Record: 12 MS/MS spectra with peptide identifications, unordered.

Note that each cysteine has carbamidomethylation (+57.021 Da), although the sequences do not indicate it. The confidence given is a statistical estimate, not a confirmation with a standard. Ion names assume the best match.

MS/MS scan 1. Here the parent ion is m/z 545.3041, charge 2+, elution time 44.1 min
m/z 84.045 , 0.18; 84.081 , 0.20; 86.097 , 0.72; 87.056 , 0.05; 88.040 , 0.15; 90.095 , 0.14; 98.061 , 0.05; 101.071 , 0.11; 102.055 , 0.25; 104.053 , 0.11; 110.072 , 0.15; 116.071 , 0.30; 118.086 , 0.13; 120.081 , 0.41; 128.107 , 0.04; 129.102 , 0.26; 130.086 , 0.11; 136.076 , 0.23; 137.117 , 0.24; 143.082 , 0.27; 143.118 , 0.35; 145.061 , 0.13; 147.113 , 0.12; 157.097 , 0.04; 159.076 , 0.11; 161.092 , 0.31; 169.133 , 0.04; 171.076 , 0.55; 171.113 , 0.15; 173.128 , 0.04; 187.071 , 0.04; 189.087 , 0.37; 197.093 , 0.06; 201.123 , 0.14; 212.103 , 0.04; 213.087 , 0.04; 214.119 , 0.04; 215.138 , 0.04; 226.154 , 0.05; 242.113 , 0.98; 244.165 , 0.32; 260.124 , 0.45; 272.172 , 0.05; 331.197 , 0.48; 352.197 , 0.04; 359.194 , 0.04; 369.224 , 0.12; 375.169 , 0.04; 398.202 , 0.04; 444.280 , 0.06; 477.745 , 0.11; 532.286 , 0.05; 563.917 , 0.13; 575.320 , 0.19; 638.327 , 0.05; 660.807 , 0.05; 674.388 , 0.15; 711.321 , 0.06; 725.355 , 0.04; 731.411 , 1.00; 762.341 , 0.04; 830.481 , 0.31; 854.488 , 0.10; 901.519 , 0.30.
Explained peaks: y1 (147.113), y2 (244.165), y3 (331.197), y4 (444.280), y5 (575.320), y6 (674.388), y7 (731.411), y8 (830.481), y9 (901.519), b2 (189.087), b3 (260.124), b4 (359.194), y1-H2O (129.102), y1-NH3 (130.086), y2-H2O (226.154), b2-H2O (171.076), b3-H2O (242.113), b5-H2O (398.202), a2 (161.092), internal AV-CO (143.118), internal VG (157.097), internal AV (171.113), internal IS-CO (173.128), internal IS (201.123), imm K-NH3 (84.081), imm L/I (86.097), imm M (104.053)
Match: STAVGVMISPK
Assignment confidence: 99%
Mods: none
Molecular formula: C47H84N12O15S
Intensity explained: 65%

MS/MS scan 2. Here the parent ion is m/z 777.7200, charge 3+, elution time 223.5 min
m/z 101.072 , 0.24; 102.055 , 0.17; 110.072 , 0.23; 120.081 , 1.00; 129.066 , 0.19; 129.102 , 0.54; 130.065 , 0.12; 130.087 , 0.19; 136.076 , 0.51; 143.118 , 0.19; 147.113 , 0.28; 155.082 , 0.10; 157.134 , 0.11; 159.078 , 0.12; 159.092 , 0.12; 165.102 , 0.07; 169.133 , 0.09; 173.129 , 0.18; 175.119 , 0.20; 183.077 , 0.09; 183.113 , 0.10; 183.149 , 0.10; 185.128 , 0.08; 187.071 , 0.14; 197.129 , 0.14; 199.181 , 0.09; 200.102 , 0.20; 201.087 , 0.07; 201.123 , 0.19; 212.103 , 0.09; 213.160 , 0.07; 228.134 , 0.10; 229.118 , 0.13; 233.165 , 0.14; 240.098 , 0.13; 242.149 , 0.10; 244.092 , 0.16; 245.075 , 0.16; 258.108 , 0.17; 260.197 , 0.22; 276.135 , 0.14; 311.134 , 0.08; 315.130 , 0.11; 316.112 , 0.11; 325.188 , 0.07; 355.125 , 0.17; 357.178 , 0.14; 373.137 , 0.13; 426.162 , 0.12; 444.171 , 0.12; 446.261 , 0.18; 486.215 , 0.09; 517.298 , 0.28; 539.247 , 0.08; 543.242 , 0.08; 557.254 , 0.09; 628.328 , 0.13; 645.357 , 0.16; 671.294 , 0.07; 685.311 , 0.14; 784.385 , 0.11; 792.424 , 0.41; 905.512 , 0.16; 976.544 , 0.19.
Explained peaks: y1 (147.113), y2 (260.197), y4 (446.261), y5 (517.298), y6 (645.357), y7 (792.424), y8 (905.512), y9 (976.544), b2 (129.066), b3 (242.149), b4 (357.178), b5 (486.215), b6 (557.254), b7 (685.311), b8 (784.385), y1-H2O (129.102), y1-NH3 (130.087), y6-NH3 (628.328), b6-H2O (539.247), a2 (101.072), internal AL-CO (157.134), internal EA-H2O (183.077), internal AL (185.128), internal DA (187.071), internal AQ (200.102), internal EA (201.087), internal ID-CO (201.123), internal QV (228.134), internal ID (229.118), internal EQ-H2O (240.098), internal QD (244.092), internal DE (245.075), internal EQ (258.108), internal FQ (276.135), internal QDA (315.130), internal DEA (316.112), internal EQD-H2O (355.125), internal EQD (373.137), internal DEAQ (444.171), imm E (102.055), imm F (120.081)
Match: AGIDEAQVEQDAQALFQAGELK
Assignment confidence: 99%
Mods: none
Molecular formula: C100H159N27O37
Intensity explained: 71%

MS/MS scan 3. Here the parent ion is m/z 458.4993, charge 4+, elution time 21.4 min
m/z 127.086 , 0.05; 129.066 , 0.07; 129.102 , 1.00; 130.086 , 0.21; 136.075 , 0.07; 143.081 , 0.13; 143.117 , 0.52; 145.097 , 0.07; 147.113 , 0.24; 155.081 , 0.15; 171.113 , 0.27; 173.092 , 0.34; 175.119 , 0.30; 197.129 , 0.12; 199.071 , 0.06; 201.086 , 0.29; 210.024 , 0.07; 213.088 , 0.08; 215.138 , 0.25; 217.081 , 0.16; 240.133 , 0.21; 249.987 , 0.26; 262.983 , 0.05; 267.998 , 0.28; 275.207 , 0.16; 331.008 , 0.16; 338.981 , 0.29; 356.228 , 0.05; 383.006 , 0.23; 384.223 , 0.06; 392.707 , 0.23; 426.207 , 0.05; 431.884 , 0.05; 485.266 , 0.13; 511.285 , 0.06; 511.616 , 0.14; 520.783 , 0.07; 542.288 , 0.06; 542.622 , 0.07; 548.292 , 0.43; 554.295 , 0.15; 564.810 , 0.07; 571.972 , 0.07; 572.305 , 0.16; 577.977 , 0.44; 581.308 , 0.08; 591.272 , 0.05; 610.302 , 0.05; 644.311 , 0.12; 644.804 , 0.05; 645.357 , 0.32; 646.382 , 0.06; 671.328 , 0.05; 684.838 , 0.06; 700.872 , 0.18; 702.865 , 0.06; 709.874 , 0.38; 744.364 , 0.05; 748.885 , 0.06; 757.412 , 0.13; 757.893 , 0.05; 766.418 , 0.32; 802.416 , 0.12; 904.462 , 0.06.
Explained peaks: y1 (147.113), y2 (275.207), y5 (646.382), y7 (904.462), y9++ (581.308), y10++ (645.357), y11++ (709.874), y12++ (766.418), y12+++ (511.285), y13+++ (554.295), y14+++ (577.977), b2 (171.113), b5 (542.288), y1-H2O (129.102), y1-NH3 (130.086), y6-H2O (757.412), y9-H2O++ (572.305), y11-H2O++ (700.872), y12-NH3++ (757.893), a2 (143.117)
Match: VAEIEKEKEENEKKK
Assignment confidence: 99%
Mods: none
Molecular formula: C78H135N21O29
Intensity explained: 46%

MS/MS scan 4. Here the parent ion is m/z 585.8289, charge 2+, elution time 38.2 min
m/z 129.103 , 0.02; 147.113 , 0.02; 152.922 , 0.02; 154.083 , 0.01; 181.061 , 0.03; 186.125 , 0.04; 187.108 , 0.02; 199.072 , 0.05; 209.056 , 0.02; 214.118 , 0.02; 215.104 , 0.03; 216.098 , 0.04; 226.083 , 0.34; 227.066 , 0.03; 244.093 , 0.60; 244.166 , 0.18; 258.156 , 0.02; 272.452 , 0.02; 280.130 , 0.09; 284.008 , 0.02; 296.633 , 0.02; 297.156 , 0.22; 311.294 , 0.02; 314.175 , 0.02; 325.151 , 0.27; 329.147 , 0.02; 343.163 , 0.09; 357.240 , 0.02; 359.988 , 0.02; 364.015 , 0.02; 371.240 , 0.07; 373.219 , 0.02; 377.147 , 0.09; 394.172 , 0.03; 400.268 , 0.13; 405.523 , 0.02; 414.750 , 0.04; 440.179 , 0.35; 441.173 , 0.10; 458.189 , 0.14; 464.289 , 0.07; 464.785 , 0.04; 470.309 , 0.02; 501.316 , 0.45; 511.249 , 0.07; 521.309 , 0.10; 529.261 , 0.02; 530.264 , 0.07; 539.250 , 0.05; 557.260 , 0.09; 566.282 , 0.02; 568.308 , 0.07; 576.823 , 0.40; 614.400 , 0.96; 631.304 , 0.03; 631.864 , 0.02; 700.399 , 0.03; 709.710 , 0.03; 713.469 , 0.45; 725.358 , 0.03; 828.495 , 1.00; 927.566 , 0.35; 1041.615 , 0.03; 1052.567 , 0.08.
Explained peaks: y1 (147.113), y2 (244.166), y3 (400.268), y4 (501.316), y5 (614.400), y6 (713.469), y6++ (357.240), y7 (828.495), y7++ (414.750), y8 (927.566), y8++ (464.289), y9 (1041.615), y9++ (521.309), b2 (244.093), b3 (343.163), b4 (458.189), b5 (557.260), y1-H2O (129.103), b2-H2O (226.083), b2-NH3 (227.066), b3-H2O (325.151), b4-H2O (440.179), b5-H2O (539.250), a2 (216.098), a5 (529.261), p-H2O++ (576.823), internal NV-CO (186.125), internal VD-CO (187.108), internal NV (214.118), internal VD (215.104), internal TR (258.156), internal VDV (314.175), internal NVD (329.147), internal ITR (371.240), internal VITR (470.309)
Match: ENVDVITRPK
Assignment confidence: 99%
Mods: none
Molecular formula: C50H87N15O17
Intensity explained: 83%

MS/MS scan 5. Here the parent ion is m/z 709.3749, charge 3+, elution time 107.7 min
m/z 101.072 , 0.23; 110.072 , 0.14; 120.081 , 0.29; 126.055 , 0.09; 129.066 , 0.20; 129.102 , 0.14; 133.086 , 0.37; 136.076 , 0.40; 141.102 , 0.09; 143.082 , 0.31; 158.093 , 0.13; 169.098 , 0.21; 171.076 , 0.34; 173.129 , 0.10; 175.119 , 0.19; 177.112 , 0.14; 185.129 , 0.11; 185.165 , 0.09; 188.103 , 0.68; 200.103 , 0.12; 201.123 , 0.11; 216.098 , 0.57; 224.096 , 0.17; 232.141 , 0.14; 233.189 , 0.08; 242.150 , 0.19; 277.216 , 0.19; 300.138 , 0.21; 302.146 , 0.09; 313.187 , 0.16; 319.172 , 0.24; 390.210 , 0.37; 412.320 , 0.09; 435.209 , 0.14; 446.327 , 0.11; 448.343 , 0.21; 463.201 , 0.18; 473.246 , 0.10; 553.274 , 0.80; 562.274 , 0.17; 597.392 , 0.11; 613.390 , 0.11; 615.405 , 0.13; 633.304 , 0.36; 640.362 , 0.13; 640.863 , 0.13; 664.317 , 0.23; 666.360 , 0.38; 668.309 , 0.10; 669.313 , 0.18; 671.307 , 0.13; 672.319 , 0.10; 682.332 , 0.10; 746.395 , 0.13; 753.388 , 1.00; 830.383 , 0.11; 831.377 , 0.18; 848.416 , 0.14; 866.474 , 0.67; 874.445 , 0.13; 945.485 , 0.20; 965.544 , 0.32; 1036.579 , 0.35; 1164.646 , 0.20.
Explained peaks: y1 (175.119), y2 (232.141), y3 (319.172), y4 (390.210), y5 (553.274), y6 (666.360), y7 (753.388), y8 (866.474), y9 (965.544), y10 (1036.579), y11 (1164.646), b2 (216.098), y1-NH3 (158.093), y3-NH3 (302.146), b8-H2O (830.383), b8-NH3 (831.377), a2 (188.103), internal PA-CO (141.102), internal PA (169.098), internal LS-CO (173.129), internal AI (185.129), internal QA (200.103), internal LS (201.123), internal IQ (242.150), internal PAM (300.138), internal AIQ (313.187), internal PAMY (463.201), internal PAMYV (562.274), internal PAMYVA (633.304), imm Q (101.072), imm Y (136.076)
Match: NTPAMYVAIQAVLSLYASGR with an M+1 precursor
Assignment confidence: 90%
Mods: none
Molecular formula: C95H153N25O28S
Intensity explained: 63%

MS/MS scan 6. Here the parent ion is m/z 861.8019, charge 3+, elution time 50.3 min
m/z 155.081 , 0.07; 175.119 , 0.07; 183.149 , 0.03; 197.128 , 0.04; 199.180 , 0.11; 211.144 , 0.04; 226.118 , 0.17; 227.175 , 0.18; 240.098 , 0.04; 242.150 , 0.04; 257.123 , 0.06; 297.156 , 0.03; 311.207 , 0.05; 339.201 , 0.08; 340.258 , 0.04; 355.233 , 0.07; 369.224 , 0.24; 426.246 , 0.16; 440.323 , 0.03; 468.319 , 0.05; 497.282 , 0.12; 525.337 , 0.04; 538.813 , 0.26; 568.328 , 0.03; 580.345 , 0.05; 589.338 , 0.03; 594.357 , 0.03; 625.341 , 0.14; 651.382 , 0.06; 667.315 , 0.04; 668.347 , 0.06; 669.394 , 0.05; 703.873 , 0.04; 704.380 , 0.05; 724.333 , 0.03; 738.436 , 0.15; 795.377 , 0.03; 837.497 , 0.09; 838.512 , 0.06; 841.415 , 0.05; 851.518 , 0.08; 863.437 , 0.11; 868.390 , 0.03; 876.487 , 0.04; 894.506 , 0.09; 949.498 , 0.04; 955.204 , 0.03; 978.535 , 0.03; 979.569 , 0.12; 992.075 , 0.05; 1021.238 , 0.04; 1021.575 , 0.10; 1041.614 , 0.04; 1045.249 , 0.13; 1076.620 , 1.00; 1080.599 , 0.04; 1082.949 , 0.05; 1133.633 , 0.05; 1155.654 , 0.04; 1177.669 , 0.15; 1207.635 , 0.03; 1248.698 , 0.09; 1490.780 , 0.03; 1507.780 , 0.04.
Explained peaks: y1 (175.119), y3 (369.224), y4 (426.246), y5 (497.282), y6 (625.341), y7 (738.436), y8 (851.518), y10 (979.569), y11 (1076.620), y11++ (538.813), y12 (1177.669), y12++ (589.338), y13 (1248.698), b2 (227.175), b3 (340.258), b5 (468.319), b6 (525.337), b8 (669.394), b11 (894.506), b14 (1207.635), b17 (1507.780), y20-NH3++ (949.498), b7-H2O (594.357), b8-H2O (651.382), b11-H2O (876.487), a2 (199.180), a5 (440.323), internal GP (155.081), internal PGA (226.118), internal LQ (242.150), internal QQ (257.123), internal PGAL (339.201), internal LLQ (355.233), internal PGALLQ (580.345)
Match: LLLGAGSGPGAGQQQATPGALLQAGPPR
Assignment confidence: 99%
Mods: none
Molecular formula: C112H187N35O35
Intensity explained: 72%

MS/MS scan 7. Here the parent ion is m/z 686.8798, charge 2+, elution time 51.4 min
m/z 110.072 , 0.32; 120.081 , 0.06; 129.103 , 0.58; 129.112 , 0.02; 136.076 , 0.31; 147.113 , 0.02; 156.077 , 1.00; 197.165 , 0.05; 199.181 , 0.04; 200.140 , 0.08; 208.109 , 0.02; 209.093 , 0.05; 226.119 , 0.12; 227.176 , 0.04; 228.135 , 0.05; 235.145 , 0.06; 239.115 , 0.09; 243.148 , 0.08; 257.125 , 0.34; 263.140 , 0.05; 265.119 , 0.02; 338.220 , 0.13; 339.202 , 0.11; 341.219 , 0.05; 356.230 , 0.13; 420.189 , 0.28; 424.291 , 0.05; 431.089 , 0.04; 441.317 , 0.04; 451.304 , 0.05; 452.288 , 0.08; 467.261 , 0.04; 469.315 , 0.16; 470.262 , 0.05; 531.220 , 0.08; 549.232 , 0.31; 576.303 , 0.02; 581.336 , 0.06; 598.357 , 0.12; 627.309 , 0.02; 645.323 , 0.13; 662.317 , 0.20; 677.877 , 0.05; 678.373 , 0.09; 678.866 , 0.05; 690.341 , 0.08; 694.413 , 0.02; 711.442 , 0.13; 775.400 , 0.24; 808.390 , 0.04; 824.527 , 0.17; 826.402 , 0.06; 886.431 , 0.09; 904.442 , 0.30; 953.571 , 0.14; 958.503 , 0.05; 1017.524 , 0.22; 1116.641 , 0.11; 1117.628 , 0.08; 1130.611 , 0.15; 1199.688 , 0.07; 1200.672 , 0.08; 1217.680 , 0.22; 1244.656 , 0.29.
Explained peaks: y1 (156.077), y2 (257.125), y3 (420.189), y4 (549.232), y5 (662.317), y6 (775.400), y7 (904.442), y8 (1017.524), y9 (1130.611), y10 (1244.656), b2 (243.148), b3 (356.230), b4 (469.315), b5 (598.357), b6 (711.442), b7 (824.527), b8 (953.571), b9 (1116.641), b10 (1217.680), y2-H2O (239.115), y4-H2O (531.220), y7-H2O (886.431), b2-NH3 (226.119), b3-H2O (338.220), b3-NH3 (339.202), b4-H2O (451.304), b4-NH3 (452.288), b5-NH3 (581.336), b6-NH3 (694.413), a4 (441.317), p-H2O++ (677.877), internal LL-CO (199.181), internal NL-CO (200.140), internal LL (227.176), internal NL (228.135), internal YT (265.119), internal NLL (341.219), internal NLLE (470.262), imm H (110.072), imm Y (136.076)
Match: KNLLELIEYTH
Assignment confidence: 99%
Mods: none
Molecular formula: C63H101N15O19
Intensity explained: 78%

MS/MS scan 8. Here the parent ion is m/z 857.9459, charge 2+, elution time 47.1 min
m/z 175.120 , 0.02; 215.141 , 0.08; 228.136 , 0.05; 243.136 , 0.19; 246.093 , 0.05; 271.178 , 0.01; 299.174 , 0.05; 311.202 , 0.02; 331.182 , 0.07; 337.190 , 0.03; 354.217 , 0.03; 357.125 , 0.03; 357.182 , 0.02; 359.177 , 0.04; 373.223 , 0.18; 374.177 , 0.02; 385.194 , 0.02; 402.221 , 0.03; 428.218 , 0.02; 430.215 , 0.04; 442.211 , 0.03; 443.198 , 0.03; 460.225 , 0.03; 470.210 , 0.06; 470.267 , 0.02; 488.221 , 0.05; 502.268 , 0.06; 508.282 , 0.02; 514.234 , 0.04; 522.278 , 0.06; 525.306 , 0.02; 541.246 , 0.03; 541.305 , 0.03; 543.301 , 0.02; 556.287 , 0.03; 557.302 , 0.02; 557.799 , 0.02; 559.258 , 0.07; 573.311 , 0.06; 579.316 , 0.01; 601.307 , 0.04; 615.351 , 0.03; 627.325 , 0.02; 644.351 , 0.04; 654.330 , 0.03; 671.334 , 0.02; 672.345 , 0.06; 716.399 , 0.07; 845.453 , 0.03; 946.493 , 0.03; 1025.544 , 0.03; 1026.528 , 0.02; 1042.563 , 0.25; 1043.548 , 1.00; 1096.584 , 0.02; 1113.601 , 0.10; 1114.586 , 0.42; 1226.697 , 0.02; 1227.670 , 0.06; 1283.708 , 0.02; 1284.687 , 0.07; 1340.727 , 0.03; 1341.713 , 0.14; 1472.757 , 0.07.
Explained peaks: y1 (175.120), y3 (373.223), y4 (502.268), y5 (615.351), y6 (716.399), y7 (845.453), y8 (946.493), y9 (1043.548), y9++ (522.278), y10 (1114.586), y10++ (557.799), y11 (1227.670), y12 (1284.687), y13 (1341.713), y14 (1472.757), b2 (243.136), b3 (374.177), b5 (488.221), b6 (601.307), b7 (672.345), y9-H2O (1025.544), y9-NH3 (1026.528), y10-H2O (1096.584), b5-H2O (470.210), b7-H2O (654.330), a2 (215.141), a5 (460.225), a6 (573.311), a7 (644.351), internal GGL (228.136), internal MGG (246.093), internal GGLA (299.174), internal MGGL (359.177), internal PTQ(+0.98)TLE (671.334)
Match: LEMGGLAPTQ(+0.98)TLEPTR
Assignment confidence: 99%
Mods: deamidation on Q10
Molecular formula: C73H123N19O26S
Intensity explained: 74%

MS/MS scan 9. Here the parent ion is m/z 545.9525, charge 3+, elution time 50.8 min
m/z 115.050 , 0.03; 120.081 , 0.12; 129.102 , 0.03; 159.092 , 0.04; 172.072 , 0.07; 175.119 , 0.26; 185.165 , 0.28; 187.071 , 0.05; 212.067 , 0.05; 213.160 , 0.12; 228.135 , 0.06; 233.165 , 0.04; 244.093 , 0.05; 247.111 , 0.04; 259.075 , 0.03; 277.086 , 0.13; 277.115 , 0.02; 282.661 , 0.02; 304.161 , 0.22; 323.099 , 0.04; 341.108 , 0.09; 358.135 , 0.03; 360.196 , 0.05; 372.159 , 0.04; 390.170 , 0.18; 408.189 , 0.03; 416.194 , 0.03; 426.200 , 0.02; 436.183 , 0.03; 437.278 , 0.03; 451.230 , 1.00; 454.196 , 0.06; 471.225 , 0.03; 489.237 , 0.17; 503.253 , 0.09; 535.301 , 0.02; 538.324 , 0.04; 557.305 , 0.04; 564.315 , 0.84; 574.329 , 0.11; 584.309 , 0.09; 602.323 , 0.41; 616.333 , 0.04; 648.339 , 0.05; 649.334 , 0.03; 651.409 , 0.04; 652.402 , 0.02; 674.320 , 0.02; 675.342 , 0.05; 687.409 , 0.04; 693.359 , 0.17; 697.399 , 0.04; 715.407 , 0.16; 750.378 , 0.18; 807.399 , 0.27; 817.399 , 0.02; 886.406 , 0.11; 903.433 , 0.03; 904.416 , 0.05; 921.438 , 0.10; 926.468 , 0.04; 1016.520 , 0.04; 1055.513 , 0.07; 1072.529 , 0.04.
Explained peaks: y1 (175.119), y2 (304.161), y3 (451.230), y4 (564.315), y4++ (282.661), y5 (693.359), y6 (750.378), y7 (807.399), y8 (921.438), b2 (213.160), b3 (360.196), b4 (489.237), b5 (602.323), b6 (715.407), b10 (1072.529), y5-H2O (675.342), y8-H2O (903.433), y8-NH3 (904.416), y9-H2O (1016.520), b4-H2O (471.225), b5-CH4SO (538.324), b5-H2O (584.309), b6-CH4SO (651.409), b6-H2O (697.399), b9-NH3 (926.468), b10-NH3 (1055.513), a2 (185.165), a5 (574.329), a6 (687.409), internal GG (115.050), internal NG (172.072), internal GE (187.071), internal LN (228.135), internal GGE (244.093), internal VM(+15.99) (247.111), internal M(+15.99)E-H2O (259.075), internal M(+15.99)E (277.086), internal NGGE (358.135), internal M(+15.99)EL-H2O (372.159), internal M(+15.99)EL (390.170), internal M(+15.99)ELL (503.253), imm F (120.081)
Match: LVM(+15.99)ELLNGGELFER
Assignment confidence: 99%
Mods: oxidation on M3
Molecular formula: C72H118N18O23S
Intensity explained: 88%

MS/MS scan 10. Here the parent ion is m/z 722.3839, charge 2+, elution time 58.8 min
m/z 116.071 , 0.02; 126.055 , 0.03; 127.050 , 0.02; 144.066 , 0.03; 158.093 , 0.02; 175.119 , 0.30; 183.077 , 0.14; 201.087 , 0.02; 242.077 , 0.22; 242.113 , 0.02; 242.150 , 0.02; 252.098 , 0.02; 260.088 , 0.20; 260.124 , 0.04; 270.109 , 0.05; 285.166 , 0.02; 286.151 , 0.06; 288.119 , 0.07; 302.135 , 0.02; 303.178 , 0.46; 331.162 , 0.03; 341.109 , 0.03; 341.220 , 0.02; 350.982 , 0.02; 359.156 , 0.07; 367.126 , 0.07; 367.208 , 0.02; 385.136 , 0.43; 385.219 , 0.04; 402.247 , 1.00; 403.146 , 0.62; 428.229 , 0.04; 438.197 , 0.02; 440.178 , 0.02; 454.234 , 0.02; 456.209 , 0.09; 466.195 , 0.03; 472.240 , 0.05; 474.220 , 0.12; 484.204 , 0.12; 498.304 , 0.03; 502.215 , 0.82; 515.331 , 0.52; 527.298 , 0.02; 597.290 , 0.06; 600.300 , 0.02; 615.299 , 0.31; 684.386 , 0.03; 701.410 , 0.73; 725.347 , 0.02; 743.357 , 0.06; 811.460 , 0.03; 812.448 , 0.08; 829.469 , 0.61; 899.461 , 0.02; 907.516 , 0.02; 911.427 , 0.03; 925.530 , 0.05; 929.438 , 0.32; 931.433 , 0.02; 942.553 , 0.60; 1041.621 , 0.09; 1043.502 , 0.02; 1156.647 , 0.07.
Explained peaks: y1 (175.119), y2 (303.178), y3 (402.247), y4 (515.331), y5 (701.410), y6 (829.469), y7 (942.553), y8 (1041.621), y9 (1156.647), b1 (144.066), b2 (201.087), b3 (288.119), b4 (403.146), b5 (502.215), b6 (615.299), b7 (743.357), b8 (929.438), y1-NH3 (158.093), y2-H2O (285.166), y2-NH3 (286.151), y3-NH3 (385.219), y4-NH3 (498.304), y5-NH3 (684.386), y6-NH3 (812.448), y7-NH3 (925.530), b2-H2O (183.077), b3-H2O (270.109), b4-H2O (385.136), b5-H2O (484.204), b6-H2O (597.290), b7-H2O (725.347), b8-H2O (911.427), a1 (116.071), a3 (260.124), a5 (474.220), internal GSD-H2O (242.077), internal LQ (242.150), internal GSD (260.088), internal SDV (302.135), internal VLQ (341.220), internal GSDV (359.156), internal LQW (428.229), internal VLQW (527.298)
Match: (+42.01)-TGSDVLQWIVQR
Assignment confidence: 99%
Mods: acetylation on the N-terminus
Molecular formula: C64H102N18O20
Intensity explained: 94%

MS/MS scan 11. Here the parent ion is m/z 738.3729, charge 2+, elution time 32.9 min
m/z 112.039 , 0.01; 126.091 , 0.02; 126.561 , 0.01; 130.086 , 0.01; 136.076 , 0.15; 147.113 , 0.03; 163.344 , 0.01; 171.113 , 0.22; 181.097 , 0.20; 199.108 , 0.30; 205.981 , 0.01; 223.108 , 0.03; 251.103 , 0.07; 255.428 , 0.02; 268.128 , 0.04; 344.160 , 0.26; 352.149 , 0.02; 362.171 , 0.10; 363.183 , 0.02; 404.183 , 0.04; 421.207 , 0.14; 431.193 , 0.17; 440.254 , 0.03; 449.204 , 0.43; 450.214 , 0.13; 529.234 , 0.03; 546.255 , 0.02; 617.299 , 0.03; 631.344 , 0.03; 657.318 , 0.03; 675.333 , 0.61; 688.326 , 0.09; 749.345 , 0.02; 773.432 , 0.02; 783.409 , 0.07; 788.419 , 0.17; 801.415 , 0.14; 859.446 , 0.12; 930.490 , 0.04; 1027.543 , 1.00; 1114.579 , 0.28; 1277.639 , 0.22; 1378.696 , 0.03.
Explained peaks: y1 (147.113), y3 (363.183), y4 (450.214), y6 (675.333), y7 (788.419), y8 (859.446), y9 (930.490), y10 (1027.543), y11 (1114.579), y12 (1277.639), y13 (1378.696), b2 (199.108), b3 (362.171), b4 (449.204), b5 (546.255), b6 (617.299), b7 (688.326), b8 (801.415), y1-NH3 (130.086), y6-H2O (657.318), b2-H2O (181.097), b3-H2O (344.160), b4-H2O (431.193), b8-H2O (783.409), a2 (171.113), a4 (421.207), internal YS-CO (223.108), internal YS (251.103), internal TYS (352.149), imm Y (136.076)
Match: PTYSPAALPQSSEK
Assignment confidence: 99%
Mods: none
Molecular formula: C65H102N16O23
Intensity explained: 95%

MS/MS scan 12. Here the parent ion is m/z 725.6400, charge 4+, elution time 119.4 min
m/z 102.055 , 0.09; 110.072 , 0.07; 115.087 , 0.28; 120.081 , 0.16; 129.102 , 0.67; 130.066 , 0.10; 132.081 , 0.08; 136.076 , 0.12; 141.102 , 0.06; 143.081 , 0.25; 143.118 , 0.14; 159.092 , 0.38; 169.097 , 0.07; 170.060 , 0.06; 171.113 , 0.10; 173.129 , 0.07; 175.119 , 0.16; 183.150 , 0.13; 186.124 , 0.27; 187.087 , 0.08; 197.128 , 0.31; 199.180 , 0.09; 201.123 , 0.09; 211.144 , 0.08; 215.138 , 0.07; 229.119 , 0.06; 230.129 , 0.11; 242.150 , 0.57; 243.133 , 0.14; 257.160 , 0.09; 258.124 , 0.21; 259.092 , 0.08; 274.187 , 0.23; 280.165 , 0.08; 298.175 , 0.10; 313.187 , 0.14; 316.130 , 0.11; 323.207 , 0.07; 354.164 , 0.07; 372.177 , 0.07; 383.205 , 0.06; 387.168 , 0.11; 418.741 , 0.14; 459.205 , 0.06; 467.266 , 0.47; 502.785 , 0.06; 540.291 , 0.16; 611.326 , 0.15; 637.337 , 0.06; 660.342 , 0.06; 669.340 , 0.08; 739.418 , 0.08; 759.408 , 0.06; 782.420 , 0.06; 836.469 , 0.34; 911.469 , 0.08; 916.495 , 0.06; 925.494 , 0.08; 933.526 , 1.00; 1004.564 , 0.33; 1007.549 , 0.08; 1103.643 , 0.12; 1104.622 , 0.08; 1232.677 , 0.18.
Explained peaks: y1 (175.119), y2 (274.187), y4 (540.291), y5 (611.326), y6 (739.418), y7 (836.469), y7++ (418.741), y8 (933.526), y8++ (467.266), y9 (1004.564), y9++ (502.785), y11 (1232.677), y2-NH3 (257.160), y8-NH3 (916.495), internal PPK (323.207), internal IEE-H2O (354.164), internal IEE (372.177), internal AWE (387.168), internal PPKAHE (660.342), imm E (102.055), imm H (110.072), imm W (159.092)
Match: AIAWEAGKPLCIEEVEVAPPKAHEVR
Assignment confidence: 90%
Mods: only the fixed ones
Molecular formula: C130H207N35O38S
Intensity explained: 43%

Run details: Sample source (organism): Homo sapiens. Fragmentation was carried out by HCD.